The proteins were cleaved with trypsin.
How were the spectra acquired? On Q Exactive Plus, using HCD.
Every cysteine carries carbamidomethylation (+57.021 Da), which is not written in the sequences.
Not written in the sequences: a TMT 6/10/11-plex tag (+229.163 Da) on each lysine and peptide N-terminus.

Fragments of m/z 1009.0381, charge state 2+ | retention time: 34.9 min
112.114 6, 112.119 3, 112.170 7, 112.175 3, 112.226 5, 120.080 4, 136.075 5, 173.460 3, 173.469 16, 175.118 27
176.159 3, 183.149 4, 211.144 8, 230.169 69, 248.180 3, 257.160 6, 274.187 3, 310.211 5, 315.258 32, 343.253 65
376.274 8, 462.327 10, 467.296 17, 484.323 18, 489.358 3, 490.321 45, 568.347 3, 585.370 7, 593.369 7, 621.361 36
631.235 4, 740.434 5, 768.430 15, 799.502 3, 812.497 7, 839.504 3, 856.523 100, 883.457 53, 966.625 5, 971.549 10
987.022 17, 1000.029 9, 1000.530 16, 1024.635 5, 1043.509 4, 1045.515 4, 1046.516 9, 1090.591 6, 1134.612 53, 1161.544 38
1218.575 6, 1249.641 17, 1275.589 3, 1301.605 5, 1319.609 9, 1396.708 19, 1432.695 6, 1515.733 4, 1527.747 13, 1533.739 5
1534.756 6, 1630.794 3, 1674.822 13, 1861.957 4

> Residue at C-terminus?
Arginine [R].

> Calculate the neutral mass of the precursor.
Neutral mass: 2016.062 Da; formula: (m/z − 1.00728) × 2.

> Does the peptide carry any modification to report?
No reportable modification.

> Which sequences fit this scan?
LFMFDYDGTLTPIVR
Estimated probability: 0.99

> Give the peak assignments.
856.523 -> y8+, 230.169 -> whole tag, 343.253 -> b1+, 883.457 -> b5+, 1134.612 -> y10+, 490.321 -> b2+, 1161.544 -> b7+, 621.361 -> b3+, 315.258 -> a1+, 175.118 -> y1+, 1396.708 -> y12+, 484.323 -> y4+, 1249.641 -> y11+, 467.296 -> y4-NH3+, 1000.530 -> precursor-H2O++ M+1, 768.430 -> b4+, 1527.747 -> y13+, 1674.822 -> y14+, 971.549 -> y9+, 462.327 -> a2+, 1319.609 -> b9+, 1000.029 -> precursor-H2O++, 1046.516 -> b6+, 211.144 -> int. PI, 593.369 -> a3+, 585.370 -> y5+, 1218.575 -> b8+, 257.160 -> y2-NH3+, 1432.695 -> b10+, 740.434 -> a4+, 1533.739 -> b11+, 136.075 -> immonium Y, 1301.605 -> b9-H2O+, 310.211 -> int. PIV, 120.080 -> immonium F, 1515.733 -> b11-H2O+, 183.149 -> int. PI-CO, 274.187 -> y2+, 568.347 -> y5-NH3+, 1630.794 -> b12+, 799.502 -> y7+, 839.504 -> y8-NH3+